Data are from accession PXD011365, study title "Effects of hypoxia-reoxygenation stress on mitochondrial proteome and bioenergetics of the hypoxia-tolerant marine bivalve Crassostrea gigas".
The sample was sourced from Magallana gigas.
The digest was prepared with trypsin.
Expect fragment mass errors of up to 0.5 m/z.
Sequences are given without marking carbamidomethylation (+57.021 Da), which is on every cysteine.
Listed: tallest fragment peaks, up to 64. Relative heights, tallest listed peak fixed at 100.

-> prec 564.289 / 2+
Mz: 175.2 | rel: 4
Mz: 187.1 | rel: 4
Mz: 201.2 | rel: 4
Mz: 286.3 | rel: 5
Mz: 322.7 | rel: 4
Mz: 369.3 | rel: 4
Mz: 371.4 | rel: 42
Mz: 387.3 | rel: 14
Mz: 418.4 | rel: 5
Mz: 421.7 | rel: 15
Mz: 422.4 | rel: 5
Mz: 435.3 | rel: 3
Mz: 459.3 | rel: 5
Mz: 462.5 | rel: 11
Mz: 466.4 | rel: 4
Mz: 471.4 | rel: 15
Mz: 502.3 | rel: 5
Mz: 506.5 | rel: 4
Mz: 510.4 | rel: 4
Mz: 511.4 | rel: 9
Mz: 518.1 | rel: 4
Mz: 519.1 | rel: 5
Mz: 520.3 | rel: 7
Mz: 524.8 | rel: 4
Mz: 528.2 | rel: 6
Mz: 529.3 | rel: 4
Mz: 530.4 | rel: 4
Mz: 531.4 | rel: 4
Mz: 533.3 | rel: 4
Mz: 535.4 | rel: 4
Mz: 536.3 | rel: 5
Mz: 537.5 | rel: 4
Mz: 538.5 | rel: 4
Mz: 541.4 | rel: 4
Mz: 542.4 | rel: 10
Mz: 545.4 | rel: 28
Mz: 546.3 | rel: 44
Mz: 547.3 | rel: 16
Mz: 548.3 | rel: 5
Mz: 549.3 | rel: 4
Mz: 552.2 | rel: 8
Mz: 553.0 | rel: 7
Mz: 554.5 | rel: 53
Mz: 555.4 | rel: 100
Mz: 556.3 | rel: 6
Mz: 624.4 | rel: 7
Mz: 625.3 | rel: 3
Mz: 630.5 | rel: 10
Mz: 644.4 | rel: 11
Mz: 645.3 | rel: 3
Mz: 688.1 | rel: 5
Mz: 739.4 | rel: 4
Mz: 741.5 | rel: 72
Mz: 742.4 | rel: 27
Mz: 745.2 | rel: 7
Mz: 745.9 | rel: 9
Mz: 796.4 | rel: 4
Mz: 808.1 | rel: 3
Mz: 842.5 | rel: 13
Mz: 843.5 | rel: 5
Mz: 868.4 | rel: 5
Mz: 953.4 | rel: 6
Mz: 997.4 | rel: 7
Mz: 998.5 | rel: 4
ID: GEVTPPEKDR
Match probability: 99%
Modifications: none
Molecular formula: C47H78N14O18
Matched intensity: 53%
Backbone bonds with an ion: 7 of 9
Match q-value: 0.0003
Neutral mass: 1126.563 Da
Order not shown by the fragments: G1-E2, K8-D9
Ions assigned:
Mz: 175.2 | rel: 4 | ion: y1
Mz: 187.1 | rel: 4 | ion: b2
Mz: 201.2 | rel: 4 | ion: ?
Mz: 286.3 | rel: 5 | ion: b3
Mz: 322.7 | rel: 4 | ion: ?
Mz: 369.3 | rel: 4 | ion: b4-H2O
Mz: 371.4 | rel: 42 | ion: y6++
Mz: 387.3 | rel: 14 | ion: b4
Mz: 418.4 | rel: 5 | ion: y3
Mz: 421.7 | rel: 15 | ion: y7++
Mz: 422.4 | rel: 5 | ion: ?
Mz: 435.3 | rel: 3 | ion: ?
Mz: 459.3 | rel: 5 | ion: ?
Mz: 462.5 | rel: 11 | ion: y8-H2O++
Mz: 466.4 | rel: 4 | ion: ?
Mz: 471.4 | rel: 15 | ion: y8++
Mz: 502.3 | rel: 5 | ion: ?
Mz: 506.5 | rel: 4 | ion: ?
Mz: 510.4 | rel: 4 | ion: ?
Mz: 511.4 | rel: 9 | ion: ?
Mz: 518.1 | rel: 4 | ion: ?
Mz: 519.1 | rel: 5 | ion: ?
Mz: 520.3 | rel: 7 | ion: ?
Mz: 524.8 | rel: 4 | ion: ?
Mz: 528.2 | rel: 6 | ion: ?
Mz: 529.3 | rel: 4 | ion: ?
Mz: 530.4 | rel: 4 | ion: ?
Mz: 531.4 | rel: 4 | ion: ?
Mz: 533.3 | rel: 4 | ion: ?
Mz: 535.4 | rel: 4 | ion: ?
Mz: 536.3 | rel: 5 | ion: ?
Mz: 537.5 | rel: 4 | ion: ?
Mz: 538.5 | rel: 4 | ion: ?
Mz: 541.4 | rel: 4 | ion: ?
Mz: 542.4 | rel: 10 | ion: ?
Mz: 545.4 | rel: 28 | ion: ?
Mz: 546.3 | rel: 44 | ion: ?
Mz: 547.3 | rel: 16 | ion: y4
Mz: 548.3 | rel: 5 | ion: y4 iso1
Mz: 549.3 | rel: 4 | ion: ?
Mz: 552.2 | rel: 8 | ion: ?
Mz: 553.0 | rel: 7 | ion: ?
Mz: 554.5 | rel: 53 | ion: ?
Mz: 555.4 | rel: 100 | ion: parent-H2O++
Mz: 556.3 | rel: 6 | ion: ?
Mz: 624.4 | rel: 7 | ion: ?
Mz: 625.3 | rel: 3 | ion: ?
Mz: 630.5 | rel: 10 | ion: ?
Mz: 644.4 | rel: 11 | ion: y5
Mz: 645.3 | rel: 3 | ion: y5 iso1
Mz: 688.1 | rel: 5 | ion: ?
Mz: 739.4 | rel: 4 | ion: ?
Mz: 741.5 | rel: 72 | ion: y6
Mz: 742.4 | rel: 27 | ion: y6 iso1
Mz: 745.2 | rel: 7 | ion: ?
Mz: 745.9 | rel: 9 | ion: ?
Mz: 796.4 | rel: 4 | ion: ?
Mz: 808.1 | rel: 3 | ion: ?
Mz: 842.5 | rel: 13 | ion: y7
Mz: 843.5 | rel: 5 | ion: y7 iso1
Mz: 868.4 | rel: 5 | ion: ?
Mz: 953.4 | rel: 6 | ion: b9
Mz: 997.4 | rel: 7 | ion: ?
Mz: 998.5 | rel: 4 | ion: ?